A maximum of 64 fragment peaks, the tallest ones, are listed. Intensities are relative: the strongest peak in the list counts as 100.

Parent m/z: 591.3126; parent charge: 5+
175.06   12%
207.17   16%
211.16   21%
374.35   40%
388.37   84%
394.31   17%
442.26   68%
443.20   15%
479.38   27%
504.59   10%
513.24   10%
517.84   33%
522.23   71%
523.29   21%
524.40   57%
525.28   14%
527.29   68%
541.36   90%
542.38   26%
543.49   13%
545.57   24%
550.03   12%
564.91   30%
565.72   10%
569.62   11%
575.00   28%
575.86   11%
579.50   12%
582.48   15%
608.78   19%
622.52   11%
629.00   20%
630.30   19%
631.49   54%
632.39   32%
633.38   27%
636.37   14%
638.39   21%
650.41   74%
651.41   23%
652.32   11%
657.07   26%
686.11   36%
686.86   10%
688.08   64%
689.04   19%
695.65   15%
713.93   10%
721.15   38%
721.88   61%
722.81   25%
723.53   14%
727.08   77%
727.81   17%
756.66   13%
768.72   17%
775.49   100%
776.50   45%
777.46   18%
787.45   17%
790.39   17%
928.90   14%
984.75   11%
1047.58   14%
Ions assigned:
- b7, 775.49
- b5, 541.36
- b7++, 388.37
- y19+++, 727.08
- y5, 650.41
- y4, 522.23
- b4, 442.26
- b15+++, 527.29
- y11++, 688.08
- b14++, 721.88
- y8++ or b5-NH3, 524.40
- y10++, 631.49
- b7 M+1, 776.50
- b13++, 686.11
- b16+++, 564.91
- y9++, 575.00
- b5 M+1, 542.38
- y5 M+1, 651.41
- b6, 638.39
- y3++, 211.16
- b12++, 629.00
- y6++, 394.31
- y6, 787.45
- b4 M+1, 443.20
- b18+++, 636.37
- y8, 1047.58
- y12++, 756.66
- y1, 175.06
- b10++, 550.03
- y17++, 984.75
Suggested sequence: RGVEVPHPLISANAHIITPYHQTMDR - high
Theoretical neutral mass: 2951.5188 Da | Precursor error: +2.6 ppm | Matched intensity: 67% | Backbone bonds with an ion: 18 of 25 | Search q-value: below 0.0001 | Taxon: Cutibacterium granulosum | Observed mass: 2951.527 Da | Residues the ladder does not order: R1-E4, P8-L9, S11-A12, P19-Y20, M24-D25

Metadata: The material is from Cutibacterium granulosum DSM 20700. Digestion was done with trypsin. Spectra were acquired by CID fragmentation; the instrument was Orbitrap Fusion Lumos. Fragment tolerance: 0.5 m/z.